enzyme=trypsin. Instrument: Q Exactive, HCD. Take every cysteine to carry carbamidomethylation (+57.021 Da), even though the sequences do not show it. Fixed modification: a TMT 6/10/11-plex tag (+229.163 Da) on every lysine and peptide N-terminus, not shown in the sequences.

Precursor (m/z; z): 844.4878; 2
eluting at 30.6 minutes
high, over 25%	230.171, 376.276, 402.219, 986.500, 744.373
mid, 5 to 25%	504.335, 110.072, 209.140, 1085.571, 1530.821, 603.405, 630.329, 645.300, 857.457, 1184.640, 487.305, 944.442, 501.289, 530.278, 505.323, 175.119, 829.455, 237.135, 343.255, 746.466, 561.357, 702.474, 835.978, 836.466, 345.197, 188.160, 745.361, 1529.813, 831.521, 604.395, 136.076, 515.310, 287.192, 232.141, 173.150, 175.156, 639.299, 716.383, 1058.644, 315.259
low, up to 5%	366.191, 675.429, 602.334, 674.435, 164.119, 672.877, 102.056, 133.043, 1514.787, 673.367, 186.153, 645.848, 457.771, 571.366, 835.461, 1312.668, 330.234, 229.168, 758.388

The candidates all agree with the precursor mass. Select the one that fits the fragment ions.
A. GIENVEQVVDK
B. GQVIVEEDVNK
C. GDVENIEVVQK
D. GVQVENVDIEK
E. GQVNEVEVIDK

It's C: GDVENIEVVQK. Ion matches (b and y): 2 for A, 2 for B, 15 for C, 3 for D and 3 for E.

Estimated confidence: 99%
Fragment annotation: imm E = 102.056; cleaved tag = 230.171; b1 = 287.192; y1 = 376.276; b2 = 402.219; y2-NH3 = 487.305; b3 = 501.289; y2 = 504.335; a4 = 602.334; y3 = 603.405; b4 = 630.329; y4 = 702.474; a5 = 716.383; b5 = 744.373; y5 = 831.521; p-NH3 2+ = 835.978; b6 = 857.457; b7 = 986.500; y7 = 1058.644; b8 = 1085.571; b9 = 1184.640